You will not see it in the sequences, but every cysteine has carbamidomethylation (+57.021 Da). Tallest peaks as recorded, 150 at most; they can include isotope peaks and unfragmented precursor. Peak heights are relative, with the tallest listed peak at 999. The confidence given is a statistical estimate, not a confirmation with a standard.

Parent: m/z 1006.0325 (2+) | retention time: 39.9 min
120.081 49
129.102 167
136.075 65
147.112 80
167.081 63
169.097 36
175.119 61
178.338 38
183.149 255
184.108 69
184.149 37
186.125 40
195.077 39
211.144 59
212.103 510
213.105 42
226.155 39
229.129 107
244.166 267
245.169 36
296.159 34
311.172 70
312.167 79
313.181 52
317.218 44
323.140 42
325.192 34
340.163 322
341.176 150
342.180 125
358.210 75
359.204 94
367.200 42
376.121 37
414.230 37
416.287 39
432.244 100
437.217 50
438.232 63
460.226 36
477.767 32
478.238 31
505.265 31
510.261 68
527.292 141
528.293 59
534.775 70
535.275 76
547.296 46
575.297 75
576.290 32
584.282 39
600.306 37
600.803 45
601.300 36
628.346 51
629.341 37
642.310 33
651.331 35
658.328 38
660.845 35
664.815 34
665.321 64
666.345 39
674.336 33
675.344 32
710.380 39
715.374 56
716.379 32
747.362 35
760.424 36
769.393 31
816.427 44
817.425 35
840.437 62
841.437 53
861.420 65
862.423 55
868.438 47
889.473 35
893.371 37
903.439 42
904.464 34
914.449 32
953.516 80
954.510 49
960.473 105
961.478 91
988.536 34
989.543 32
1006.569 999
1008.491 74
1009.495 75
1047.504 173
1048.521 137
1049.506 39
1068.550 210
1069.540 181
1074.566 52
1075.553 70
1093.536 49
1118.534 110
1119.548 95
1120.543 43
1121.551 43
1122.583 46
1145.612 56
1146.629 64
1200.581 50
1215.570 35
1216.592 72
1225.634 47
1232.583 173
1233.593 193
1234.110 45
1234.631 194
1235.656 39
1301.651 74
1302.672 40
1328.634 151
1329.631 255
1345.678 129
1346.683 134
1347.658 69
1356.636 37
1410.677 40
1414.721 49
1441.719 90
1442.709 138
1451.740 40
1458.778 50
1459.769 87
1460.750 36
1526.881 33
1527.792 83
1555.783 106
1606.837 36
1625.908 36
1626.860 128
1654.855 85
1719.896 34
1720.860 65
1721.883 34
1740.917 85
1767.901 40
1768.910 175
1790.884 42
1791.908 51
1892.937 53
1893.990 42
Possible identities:
* RLQEQNAIDMEIIVNPK	0.99
Mods: none | Mass error: -3.2 ppm | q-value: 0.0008 | Protein: UTP--glucose-1-phosphate uridylyltransferase (Ugp2, Q91ZJ5) | Location: 341-357 | Measured neutral mass: 2010.050 Da | Residues the ladder does not order: R1-E4, Q5-N6, I13-V14
Identified fragments: y(1)-H2O (129.10); y(1) (147.11); y(2)-H2O (226.16); y(2) (244.17); y(2) isotope (245.17); y(3)-NH3 (341.18); y(3) (358.21); b(4)-NH3 (510.26); b(4) (527.29); b(4) isotope (528.29); b(9)++ (534.78); b(9)++ isotope (535.28); b(10)++ (600.31); b(10)++ isotope (600.80); b(10)++ 2nd isotope (601.30); b(11)++ (664.82); b(6) (769.39); b(7) (840.44); b(7) isotope (841.44); b(8) (953.52); b(9) (1068.55); y(11)-NH3 (1225.63); b(11) (1328.63); b(12) (1441.72); b(15) (1767.90)

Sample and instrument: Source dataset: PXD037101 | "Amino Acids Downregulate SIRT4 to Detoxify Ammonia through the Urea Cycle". Taxon: Mus musculus. The study asks how amino acids regulate ammonia removal and shows that SIRT4 removes lysine carbamylation from ornithine transcarbamylase (OTC K307) to inactivate it. These two runs are carbamyl-lysine-enriched peptide analyses of mouse liver, used to screen for carbamylated proteins. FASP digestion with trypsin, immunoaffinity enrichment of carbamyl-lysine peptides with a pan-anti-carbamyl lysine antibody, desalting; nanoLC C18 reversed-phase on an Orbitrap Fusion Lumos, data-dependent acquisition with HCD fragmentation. The sample: material: liver; extract: carbamyl-lysine peptide immunoenrichment. For digestion, trypsin was used. Spectra were acquired by HCD fragmentation; the instrument was Orbitrap Fusion Lumos.